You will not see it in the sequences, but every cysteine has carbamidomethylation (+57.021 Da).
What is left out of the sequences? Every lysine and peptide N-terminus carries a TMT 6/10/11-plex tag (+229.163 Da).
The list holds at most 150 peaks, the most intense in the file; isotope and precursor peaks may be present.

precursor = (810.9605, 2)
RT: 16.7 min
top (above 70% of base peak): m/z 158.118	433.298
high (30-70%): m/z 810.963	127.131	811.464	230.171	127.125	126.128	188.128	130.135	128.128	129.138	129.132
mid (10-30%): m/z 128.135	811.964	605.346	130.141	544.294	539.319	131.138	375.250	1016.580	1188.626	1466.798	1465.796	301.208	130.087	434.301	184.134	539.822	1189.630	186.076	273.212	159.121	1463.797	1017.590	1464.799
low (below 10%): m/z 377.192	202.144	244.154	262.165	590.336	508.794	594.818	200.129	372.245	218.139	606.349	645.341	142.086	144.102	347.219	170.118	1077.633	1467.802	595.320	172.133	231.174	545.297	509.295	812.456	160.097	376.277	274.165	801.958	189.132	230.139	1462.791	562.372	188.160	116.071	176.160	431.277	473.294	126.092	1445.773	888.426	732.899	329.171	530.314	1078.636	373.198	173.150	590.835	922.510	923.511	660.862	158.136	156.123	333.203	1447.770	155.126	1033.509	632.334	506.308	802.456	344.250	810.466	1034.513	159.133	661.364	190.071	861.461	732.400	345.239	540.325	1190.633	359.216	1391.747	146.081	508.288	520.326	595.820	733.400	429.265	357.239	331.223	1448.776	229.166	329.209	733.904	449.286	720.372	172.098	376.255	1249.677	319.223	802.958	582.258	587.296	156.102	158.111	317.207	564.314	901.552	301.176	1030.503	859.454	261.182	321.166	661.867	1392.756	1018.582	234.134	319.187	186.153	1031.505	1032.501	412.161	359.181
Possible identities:
1. AAGDKDGDGK	99%
Modified residues: only the fixed ones
Formula: C60[13C]12H120N15[15N]3O23
Precursor error: -1.4 ppm
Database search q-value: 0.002
Source protein: Parvalbumin alpha (Pvalb, P32848)
Taxon: Mus musculus
Order taken from the database: G7-D8
Peak labels: 126.13 is reporter ion | 127.13 is reporter ion | 127.13 is reporter ion | 128.13 is reporter ion | 128.14 is reporter ion | 129.13 is reporter ion | 129.14 is reporter ion | 130.14 is reporter ion | 130.14 is reporter ion | 131.14 is reporter ion | 230.17 is cleaved tag | 231.17 is cleaved tag isotope | 273.21 is a1 | 301.21 is b1 | 344.25 is a2 | 372.25 is b2 | 376.28 is y1 | 429.27 is b3 | 433.30 is y2 | 434.30 is y2 isotope | 508.79 is b6++ | 509.30 is b6++ isotope | 530.31 is y3-H2O | 539.32 is y6++ | 539.82 is y6++ isotope | 540.33 is y6++ 2nd isotope | 544.29 is b4 | 545.30 is b4 isotope | 594.82 is b8++ | 595.32 is b8++ isotope | 595.82 is b8++ 2nd isotope | 605.35 is y4 | 606.35 is y4 isotope | 645.34 is internal GDKD | 660.86 is y9++ | 661.36 is y9++ isotope | 661.87 is y9++ 2nd isotope | 720.37 is y5 | 801.96 is parent-H2O++ | 802.46 is parent-H2O++ isotope | 802.96 is parent-H2O++ 2nd isotope | 810.96 is parent++ | 811.46 is parent++ isotope | 811.96 is parent++ 2nd isotope | 901.55 is b5 | 1016.58 is b6 | 1017.59 is b6 isotope | 1077.63 is y6 | 1078.64 is y6 isotope | 1188.63 is b8 | 1189.63 is b8 isotope | 1190.63 is b8 2nd isotope | 1249.68 is y8

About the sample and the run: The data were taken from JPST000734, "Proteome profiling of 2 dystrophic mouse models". Sample source (organism): Mus musculus. Experimental condition: strain: C57BL/6 background; material: tibialis anterior muscle; health: mixed: healthy and Duchenne muscular dystrophy models; time: 80 weeks of age; multiplexed genotypes: wild type, mdx, mdx52 (3 mice each); fraction: IEF fraction 45. The proteins were cleaved with trypsin. Spectra from Q Exactive, fragmentation method HCD.